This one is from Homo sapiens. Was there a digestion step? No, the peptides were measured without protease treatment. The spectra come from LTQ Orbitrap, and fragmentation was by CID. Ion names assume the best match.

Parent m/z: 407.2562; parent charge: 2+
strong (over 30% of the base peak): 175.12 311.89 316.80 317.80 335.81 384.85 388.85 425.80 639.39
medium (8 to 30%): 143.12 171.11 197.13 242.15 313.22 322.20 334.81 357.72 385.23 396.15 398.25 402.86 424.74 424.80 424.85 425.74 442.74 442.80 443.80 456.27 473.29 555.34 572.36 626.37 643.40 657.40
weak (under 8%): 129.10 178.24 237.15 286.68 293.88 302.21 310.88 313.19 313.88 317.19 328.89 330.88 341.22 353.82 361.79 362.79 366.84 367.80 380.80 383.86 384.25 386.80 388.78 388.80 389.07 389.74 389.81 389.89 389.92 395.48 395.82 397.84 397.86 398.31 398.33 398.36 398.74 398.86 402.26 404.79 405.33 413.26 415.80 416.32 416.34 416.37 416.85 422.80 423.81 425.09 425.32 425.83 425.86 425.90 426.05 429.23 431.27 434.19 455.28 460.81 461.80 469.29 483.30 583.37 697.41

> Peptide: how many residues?
A total of 8 residues.

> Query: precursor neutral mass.
Evaluating 2 × (m/z − 1.00728) gives 812.498 Da.

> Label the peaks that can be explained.
175.12 is y1, 402.26 is y3, 473.29 is y4, 237.15 is y4++, 572.36 is y5, 286.68 is y5++, 643.40 is y6, 322.20 is y6++, 357.72 is y7++, 171.11 is b2, 242.15 is b3, 341.22 is b4, 483.30 is b6, 639.39 is b7, 384.25 is y3-H2O, 385.23 is y3-NH3, 455.28 is y4-H2O, 456.27 is y4-NH3, 555.34 is y5-NH3, 626.37 is y6-NH3, 697.41 is y7-NH3, 143.12 is a2, 313.22 is a4, 398.25 is parent-H2O++, 398.74 is parent-NH3++, 313.19 is internal AAVA

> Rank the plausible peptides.
VAAVAARR (very strong)